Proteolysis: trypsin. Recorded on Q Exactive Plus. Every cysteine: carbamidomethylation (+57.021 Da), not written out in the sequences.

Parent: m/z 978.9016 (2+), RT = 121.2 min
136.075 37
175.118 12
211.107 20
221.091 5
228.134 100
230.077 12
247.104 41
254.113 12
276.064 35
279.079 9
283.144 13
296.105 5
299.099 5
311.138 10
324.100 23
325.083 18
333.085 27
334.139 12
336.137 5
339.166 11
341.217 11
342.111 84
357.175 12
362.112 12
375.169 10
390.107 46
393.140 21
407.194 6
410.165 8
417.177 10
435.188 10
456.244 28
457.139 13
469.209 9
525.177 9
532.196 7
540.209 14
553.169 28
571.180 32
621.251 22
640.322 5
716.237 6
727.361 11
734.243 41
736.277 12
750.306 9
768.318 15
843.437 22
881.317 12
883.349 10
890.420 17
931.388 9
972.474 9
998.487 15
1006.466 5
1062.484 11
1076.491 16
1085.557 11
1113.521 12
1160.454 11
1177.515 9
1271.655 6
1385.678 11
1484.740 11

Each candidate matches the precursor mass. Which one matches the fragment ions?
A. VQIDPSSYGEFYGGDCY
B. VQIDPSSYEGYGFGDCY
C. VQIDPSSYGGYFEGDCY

VQIDPSSYGEFYGGDCY, candidate A.

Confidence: 0.99
Ion assignments:
imm Y	136.075
b2-NH3	211.107
int(YG)	221.091
b2	228.134
int(GGD)	230.077
int(DC)	276.064
int(FY-CO)	283.144
int(FY)	311.138
y2-H2O	324.100
int(GDC)	333.085
int(GEF)	334.139
b3	341.217
y2	342.111
int(QID)	357.175
int(GGDC)	390.107
int(YGGD)	393.140
int(PSSY)	435.188
b4	456.244
y3	457.139
y5-H2O	553.169
y5	571.180
int(PSSYGE)	621.251
b6	640.322
y6-H2O	716.237
b7	727.361
y6	734.243
y7	881.317
b8	890.420
b10	1076.491